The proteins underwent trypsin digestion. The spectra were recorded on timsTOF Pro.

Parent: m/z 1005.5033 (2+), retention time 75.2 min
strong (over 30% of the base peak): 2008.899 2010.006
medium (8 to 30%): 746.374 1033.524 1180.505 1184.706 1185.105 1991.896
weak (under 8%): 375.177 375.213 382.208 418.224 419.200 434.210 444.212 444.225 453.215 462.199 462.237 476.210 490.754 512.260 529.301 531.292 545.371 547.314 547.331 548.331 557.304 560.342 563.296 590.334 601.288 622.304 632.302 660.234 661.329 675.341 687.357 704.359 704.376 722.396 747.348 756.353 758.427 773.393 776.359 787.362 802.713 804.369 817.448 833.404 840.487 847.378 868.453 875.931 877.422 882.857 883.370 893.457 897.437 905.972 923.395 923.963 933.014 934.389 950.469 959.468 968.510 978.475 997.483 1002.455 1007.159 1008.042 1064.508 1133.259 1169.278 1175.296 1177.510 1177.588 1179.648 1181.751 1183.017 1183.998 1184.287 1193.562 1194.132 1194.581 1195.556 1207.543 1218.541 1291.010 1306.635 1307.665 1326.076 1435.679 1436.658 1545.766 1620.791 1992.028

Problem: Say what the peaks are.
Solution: 1033.524 y10 | 746.374 y7 | 557.304 b5-18 | 704.359 b6 | 833.404 y8 | 1435.679 y13 | 1193.562 y11 | 444.225 b4-18 | 817.448 b7 | 462.237 b4 | 959.468 b8-18 | 675.341 y6 | 1545.766 b14-17 | 1306.635 y12 | 1177.588 b10 | 1064.508 b9

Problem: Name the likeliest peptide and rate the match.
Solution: {"FLNSIELC(cam)SLSANIGDTR": "99%"}